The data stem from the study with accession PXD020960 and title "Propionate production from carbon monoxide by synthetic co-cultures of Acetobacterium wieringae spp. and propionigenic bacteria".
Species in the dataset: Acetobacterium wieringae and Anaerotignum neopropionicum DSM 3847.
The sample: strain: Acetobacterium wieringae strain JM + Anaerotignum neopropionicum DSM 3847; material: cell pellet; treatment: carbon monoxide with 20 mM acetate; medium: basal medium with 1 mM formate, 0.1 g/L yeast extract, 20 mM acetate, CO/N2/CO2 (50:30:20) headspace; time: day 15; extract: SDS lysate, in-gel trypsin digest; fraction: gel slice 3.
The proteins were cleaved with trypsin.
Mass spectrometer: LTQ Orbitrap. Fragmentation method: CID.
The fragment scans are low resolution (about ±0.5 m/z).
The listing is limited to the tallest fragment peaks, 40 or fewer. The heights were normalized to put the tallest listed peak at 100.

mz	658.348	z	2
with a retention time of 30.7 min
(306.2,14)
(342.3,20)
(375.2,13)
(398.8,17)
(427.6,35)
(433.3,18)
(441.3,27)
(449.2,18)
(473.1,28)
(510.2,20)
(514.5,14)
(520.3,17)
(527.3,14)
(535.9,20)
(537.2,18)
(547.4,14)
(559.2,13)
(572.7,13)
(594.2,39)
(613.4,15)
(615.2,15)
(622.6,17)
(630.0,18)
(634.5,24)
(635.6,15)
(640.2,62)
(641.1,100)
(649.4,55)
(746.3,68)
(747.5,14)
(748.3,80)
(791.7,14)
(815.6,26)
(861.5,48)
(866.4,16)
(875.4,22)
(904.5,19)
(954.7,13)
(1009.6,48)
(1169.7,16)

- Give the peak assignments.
  433.3 y3
547.4 y4
634.5 y5
748.3 y6
861.5 y7
342.3 b3
649.4 prec-H2O 2+

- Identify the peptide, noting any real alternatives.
  ILDIINSNEER 99%

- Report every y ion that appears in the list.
  y3, y4, y5, y6 and y7.